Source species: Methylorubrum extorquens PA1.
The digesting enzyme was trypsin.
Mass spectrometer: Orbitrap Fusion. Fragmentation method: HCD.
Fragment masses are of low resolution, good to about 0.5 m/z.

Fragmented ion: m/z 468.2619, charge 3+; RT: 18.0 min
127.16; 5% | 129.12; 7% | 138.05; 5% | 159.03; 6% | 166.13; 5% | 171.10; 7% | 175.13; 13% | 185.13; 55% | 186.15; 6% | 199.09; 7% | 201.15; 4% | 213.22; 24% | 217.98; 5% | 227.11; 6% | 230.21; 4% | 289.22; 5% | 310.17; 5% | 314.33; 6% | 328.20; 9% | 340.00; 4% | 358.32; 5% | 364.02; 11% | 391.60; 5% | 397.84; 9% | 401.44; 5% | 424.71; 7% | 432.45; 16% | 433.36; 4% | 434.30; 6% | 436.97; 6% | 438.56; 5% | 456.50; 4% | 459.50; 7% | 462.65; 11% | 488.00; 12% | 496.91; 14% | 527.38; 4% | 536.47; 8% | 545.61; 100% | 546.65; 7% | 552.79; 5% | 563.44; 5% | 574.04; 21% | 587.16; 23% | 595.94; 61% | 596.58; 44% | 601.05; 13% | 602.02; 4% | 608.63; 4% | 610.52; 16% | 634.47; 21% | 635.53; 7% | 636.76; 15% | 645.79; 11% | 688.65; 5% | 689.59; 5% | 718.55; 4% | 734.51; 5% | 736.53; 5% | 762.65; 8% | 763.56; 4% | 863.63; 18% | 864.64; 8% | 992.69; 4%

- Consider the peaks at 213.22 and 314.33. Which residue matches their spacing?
  Delta = 101.11; match: threonine (T) (residue mass 101.05).

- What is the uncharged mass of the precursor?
  A neutral mass of 1401.764 Da follows from (m/z − 1.00728) × 3.

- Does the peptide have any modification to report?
  No, none to report.

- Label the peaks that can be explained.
  175.13	y(1) +R
434.30	y(3) +MK
563.44	y(4) +E
634.47	y(5) +A
762.65	y(6) +K
863.63	y(7) +T
432.45	y(7)^2+
992.69	y(8) +E
496.91	y(8)^2+
545.61	y(9)^2+ +P
364.02	y(9)^3+
595.94	y(10)^2+ +T
397.84	y(10)^3+
645.79	y(11)^2+ +V
213.22	b(2) +IV
314.33	b(3) +T
488.00	y(8)-H2O^2+
536.47	y(9)-H2O^2+
587.16	y(10)-H2O^2+
185.13	a(2)
462.65	precursor-H2O^3+
635.53	y(5) isotope
763.56	y(6) isotope
864.64	y(7) isotope

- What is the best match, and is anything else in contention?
  IVTPETKAEMKR
Assignment confidence: high
Could also be: none in contention

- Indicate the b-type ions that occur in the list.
  b2 and b3.

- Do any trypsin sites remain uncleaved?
  Uncut after K7 and K11; total 2.